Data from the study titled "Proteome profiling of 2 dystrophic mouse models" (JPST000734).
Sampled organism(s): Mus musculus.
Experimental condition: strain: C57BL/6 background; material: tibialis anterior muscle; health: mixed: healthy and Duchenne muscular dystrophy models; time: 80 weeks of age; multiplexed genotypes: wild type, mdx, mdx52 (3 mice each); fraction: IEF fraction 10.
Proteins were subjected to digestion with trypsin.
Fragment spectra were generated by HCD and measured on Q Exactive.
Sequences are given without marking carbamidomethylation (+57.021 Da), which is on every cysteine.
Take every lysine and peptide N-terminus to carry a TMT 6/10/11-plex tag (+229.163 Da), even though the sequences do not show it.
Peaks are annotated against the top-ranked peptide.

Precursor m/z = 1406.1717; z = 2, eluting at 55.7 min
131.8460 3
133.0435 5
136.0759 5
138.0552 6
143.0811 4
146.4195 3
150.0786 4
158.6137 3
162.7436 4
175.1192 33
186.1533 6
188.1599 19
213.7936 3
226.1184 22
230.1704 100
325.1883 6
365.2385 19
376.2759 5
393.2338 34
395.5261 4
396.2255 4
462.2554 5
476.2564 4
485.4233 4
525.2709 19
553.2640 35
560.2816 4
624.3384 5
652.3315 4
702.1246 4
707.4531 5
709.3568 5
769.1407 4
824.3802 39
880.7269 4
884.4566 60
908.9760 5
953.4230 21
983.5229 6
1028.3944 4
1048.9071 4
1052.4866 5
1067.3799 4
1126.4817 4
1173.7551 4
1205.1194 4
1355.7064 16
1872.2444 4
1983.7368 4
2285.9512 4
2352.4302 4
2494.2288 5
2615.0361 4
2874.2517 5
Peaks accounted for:
* 175.12 = y1 +R
* 560.28 = y5
* 884.46 = y8 +PQV
* 983.52 = y9 +V
* 1355.71 = y12 +VCL
* 393.23 = b1 +Y
* 553.26 = b2 +C
* 652.33 = b3 +V
* 709.36 = b4 +G
* 824.38 = b5 +D
* 953.42 = b6 +E
* 1052.49 = b7 +V
* 365.24 = a1
* 525.27 = a2
* 624.34 = a3
* 226.12 = int PQ
* 325.19 = int VPQ
* 396.23 = int PQVA
* 133.04 = immonium C(cam)
* 136.08 = immonium Y
* 230.17 = cleaved tag
Rank 1: YCVGDEVSMADVCLVPQVANAER
Assignment confidence: high
Not ruled out: nothing close
Formula: C115[13C]4H192N31[15N]O40S3
Theoretical neutral mass: 2810.3240 Da
Error: +1.7 ppm
Bond coverage: 12 of 22
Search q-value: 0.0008
From protein: Maleylacetoacetate isomerase (Gstz1, Q9WVL0)
Taxon: Mus musculus
Measured neutral mass: 2810.329 Da
Stretches of unproven order: S8-D11, V12-L14, P16-V18, A19-E22